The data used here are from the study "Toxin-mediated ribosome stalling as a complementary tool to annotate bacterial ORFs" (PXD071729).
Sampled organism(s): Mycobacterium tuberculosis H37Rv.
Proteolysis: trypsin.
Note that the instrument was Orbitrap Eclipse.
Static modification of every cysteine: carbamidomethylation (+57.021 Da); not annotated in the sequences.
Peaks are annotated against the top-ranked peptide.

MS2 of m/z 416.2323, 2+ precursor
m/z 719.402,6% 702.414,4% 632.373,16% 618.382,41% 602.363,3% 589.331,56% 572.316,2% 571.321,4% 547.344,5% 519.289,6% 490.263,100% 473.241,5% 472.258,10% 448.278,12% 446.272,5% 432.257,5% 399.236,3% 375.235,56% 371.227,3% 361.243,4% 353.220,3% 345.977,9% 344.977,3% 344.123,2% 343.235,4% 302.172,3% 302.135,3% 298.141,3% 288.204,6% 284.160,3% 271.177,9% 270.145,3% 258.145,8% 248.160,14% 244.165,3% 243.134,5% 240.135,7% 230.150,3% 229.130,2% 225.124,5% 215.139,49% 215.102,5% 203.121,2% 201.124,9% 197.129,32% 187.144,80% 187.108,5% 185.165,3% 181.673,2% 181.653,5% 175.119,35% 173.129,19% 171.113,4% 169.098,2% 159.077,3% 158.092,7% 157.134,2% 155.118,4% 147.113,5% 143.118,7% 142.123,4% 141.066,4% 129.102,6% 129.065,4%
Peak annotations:
175.119 y1
288.204 y2
375.235 y3
490.263 y4
589.331 y5
702.414 y6
243.134 b2
158.092 y1-NH3
271.177 y2-NH3
571.321 y5-H2O
225.124 b2-H2O
215.139 a2
173.129 int. SL-CO
187.108 int. VD-CO
201.124 int. SL
215.102 int. VD
302.135 int. VDS
Suggested sequence: ELVDSLR
Chance of being right: 99%
Monoisotopic mass: 830.4498 Da; Matched intensity: 51%; Bond coverage: 6 of 6; Protein: NADH-quinone oxidoreductase subunit E (nuoE, P9WIV5); Protein positions: 182-188; Protein's organism: Mycobacterium tuberculosis; Observed mass: 830.450 Da
Another precursor seems to contribute: TIAVSLTK (2+), giving y1 147.113, y2 248.160, y3 361.243, y4 448.278, y5 547.344, y6 618.382